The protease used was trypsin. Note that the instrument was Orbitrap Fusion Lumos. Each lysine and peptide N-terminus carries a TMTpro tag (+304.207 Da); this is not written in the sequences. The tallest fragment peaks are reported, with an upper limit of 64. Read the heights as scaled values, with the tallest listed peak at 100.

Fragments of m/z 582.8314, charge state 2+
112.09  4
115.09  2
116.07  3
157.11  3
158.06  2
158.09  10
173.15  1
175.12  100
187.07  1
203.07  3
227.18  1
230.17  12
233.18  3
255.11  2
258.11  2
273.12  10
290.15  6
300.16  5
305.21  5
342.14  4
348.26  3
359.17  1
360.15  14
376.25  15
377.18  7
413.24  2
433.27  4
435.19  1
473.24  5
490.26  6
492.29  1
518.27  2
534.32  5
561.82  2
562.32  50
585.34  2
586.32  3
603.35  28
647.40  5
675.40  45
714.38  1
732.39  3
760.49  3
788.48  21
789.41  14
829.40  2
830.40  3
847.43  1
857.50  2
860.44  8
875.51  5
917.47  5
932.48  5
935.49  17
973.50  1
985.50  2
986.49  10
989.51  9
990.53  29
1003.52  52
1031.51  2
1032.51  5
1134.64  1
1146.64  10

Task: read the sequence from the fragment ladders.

The precursor has m/z 582.8314 and charge 2+, which gives a neutral mass of 1163.648 Da.

With water plus a proton (19.018) as the starting point, the y ladder from the C-terminus reads:
y1 175.12: +156.10 = R
y2 290.15: +115.03 = D
y3 377.18: +87.03 = S
y4 490.26: +113.08 = L/I
y5 603.35: +113.09 = L/I
y6 732.39: +129.04 = E
y7 789.41: +57.02 = G
Delta (MH+ - last y): 375.25 = A with the terminal +304.21

b ions: N-terminus first, starting mass one proton (1.007):
b1 376.25: +375.24 = A with the terminal +304.21
b2 433.27: +57.02 = G
b3 562.32: +129.05 = E
b4 675.40: +113.08 = L/I
b5 788.48: +113.08 = L/I
b6 875.51: +87.03 = S
From: last b ion; to: whole peptide (MH+ - H2O); difference: 271.13 = a gap consistent with D + R

Matched peptide: AGEILSDR. Calculated mass: 1163.647 Da. The steps do not tell L from I, so the letters chosen there are not shown by the ladders.

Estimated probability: 0.99
Fragment matches:
imm R-NH3	112.09
y1-H2O	157.11
y1-NH3	158.09
y1	175.12
int. GE	187.07
int. SD	203.07
int. IL	227.18
y2-NH3	273.12
y2	290.15
int. GEI	300.16
tag ion	305.21
a1	348.26
y3-H2O	359.17
y3-NH3	360.15
b1	376.25
y3	377.18
int. GEIL	413.24
b2	433.27
y4-NH3	473.24
y4	490.26
a3	534.32
b3	562.32
y5-H2O	585.34
y5-NH3	586.32
y5	603.35
a4	647.40
b4	675.40
y6-H2O	714.38
y6	732.39
a5	760.49
b5	788.48
y7	789.41
b6-H2O	857.50
b6	875.51